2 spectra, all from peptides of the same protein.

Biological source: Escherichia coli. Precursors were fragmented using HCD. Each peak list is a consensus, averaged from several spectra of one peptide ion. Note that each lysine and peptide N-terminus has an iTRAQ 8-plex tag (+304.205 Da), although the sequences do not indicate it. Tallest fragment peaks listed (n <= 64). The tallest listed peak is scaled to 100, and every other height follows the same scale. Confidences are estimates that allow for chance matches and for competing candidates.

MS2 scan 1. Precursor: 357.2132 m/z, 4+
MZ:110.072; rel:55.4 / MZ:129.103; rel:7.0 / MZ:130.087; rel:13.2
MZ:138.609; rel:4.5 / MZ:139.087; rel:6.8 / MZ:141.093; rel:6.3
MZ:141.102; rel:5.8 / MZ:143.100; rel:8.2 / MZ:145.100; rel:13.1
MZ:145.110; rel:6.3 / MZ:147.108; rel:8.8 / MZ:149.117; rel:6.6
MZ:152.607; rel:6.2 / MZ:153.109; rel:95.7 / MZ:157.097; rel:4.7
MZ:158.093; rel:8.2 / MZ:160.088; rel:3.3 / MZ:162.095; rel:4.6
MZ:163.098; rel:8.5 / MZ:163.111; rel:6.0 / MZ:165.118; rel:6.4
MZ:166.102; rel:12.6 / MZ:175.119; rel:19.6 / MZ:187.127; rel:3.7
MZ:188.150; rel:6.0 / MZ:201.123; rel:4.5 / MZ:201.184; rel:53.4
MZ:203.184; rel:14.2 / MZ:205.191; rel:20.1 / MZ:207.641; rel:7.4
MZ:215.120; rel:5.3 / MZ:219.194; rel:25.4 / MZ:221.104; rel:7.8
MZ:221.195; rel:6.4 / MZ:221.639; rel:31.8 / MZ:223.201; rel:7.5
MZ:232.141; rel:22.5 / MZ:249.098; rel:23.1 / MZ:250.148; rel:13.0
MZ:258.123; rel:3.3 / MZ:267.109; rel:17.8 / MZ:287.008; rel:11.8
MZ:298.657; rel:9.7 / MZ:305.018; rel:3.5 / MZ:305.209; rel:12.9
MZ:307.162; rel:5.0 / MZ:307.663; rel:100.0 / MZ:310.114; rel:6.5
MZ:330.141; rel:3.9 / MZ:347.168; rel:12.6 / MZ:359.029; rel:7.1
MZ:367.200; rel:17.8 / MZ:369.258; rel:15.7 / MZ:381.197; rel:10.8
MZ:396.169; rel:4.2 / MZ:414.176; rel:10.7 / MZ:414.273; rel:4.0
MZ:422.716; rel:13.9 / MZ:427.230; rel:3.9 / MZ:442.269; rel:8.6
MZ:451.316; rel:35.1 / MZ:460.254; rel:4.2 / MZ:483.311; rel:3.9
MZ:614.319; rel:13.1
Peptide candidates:
1) HGDFTIK [near certain]
Interpreted peaks:
- 451.316: y1
- 442.269: b1
- 221.639: b1++
- 250.148: b2++
- 614.319: b3
- 307.663: b3++
- 381.197: b4++
- 298.657: b3-H2O++
- 422.716: b5-H2O++
- 414.273: a1
- 110.072: Imm-H
- 305.209: whole tag

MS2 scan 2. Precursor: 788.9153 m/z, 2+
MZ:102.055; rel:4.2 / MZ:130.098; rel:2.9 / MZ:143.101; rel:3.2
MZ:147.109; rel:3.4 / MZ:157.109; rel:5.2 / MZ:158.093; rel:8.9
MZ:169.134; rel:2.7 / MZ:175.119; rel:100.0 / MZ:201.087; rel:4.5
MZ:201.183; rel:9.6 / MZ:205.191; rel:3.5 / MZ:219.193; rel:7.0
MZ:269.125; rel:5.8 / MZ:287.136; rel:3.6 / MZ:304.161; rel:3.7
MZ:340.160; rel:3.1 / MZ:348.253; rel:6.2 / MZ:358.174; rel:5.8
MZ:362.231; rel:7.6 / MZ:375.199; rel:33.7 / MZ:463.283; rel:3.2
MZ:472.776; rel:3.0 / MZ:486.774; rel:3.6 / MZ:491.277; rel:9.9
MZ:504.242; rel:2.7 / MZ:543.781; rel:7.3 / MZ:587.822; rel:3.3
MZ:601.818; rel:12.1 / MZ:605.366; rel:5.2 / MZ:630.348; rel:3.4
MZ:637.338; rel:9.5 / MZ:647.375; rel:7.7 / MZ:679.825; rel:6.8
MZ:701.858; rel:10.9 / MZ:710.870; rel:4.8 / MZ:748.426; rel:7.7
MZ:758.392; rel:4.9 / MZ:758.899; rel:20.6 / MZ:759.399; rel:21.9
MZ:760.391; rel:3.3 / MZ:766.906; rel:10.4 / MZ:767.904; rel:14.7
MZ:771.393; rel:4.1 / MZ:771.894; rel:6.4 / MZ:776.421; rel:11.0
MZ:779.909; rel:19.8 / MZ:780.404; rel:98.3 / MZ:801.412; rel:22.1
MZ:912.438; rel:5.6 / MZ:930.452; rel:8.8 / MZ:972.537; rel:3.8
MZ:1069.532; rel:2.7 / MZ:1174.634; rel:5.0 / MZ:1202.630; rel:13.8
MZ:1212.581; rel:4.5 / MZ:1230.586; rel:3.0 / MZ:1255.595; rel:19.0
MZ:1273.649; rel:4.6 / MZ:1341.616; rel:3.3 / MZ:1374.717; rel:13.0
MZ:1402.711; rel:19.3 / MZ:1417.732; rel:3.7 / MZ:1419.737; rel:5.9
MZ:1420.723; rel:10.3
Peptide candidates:
1) GEREPVTEAER [near certain]
Interpreted peaks:
- 175.119: y1
- 304.161: y2
- 375.199: y3
- 504.242: y4
- 801.412: y7
- 930.452: y8
- 543.781: y9++
- 362.231: b1
- 491.277: b2
- 647.375: b3
- 776.421: b4
- 972.537: b6
- 486.774: b6++
- 1202.630: b8
- 601.818: b8++
- 637.338: b9++
- 1402.711: b10
- 701.858: b10++
- 157.109: y1-H2O
- 158.093: y1-NH3
- 287.136: y2-NH3
- 358.174: y3-NH3
- 912.438: y8-H2O
- 1069.532: y9-NH3
- 630.348: b3-NH3
- 759.399: b4-NH3
- 463.283: a2
- 748.426: a4
- 1174.634: a8
- 1374.717: a10
- 779.909: prec-H2O++
- 780.404: prec-NH3++
- 201.087: internal EA
- 102.055: Imm-E
- 760.391: b4-NH3 isotope

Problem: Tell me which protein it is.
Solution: Macrodomain Ori protein (maoP, P0ADN2).

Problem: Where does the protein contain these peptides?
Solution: HGDFTIK (24-30), GEREPVTEAER (66-76).

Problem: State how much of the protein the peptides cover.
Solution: Covered residues: 18/112 (16%).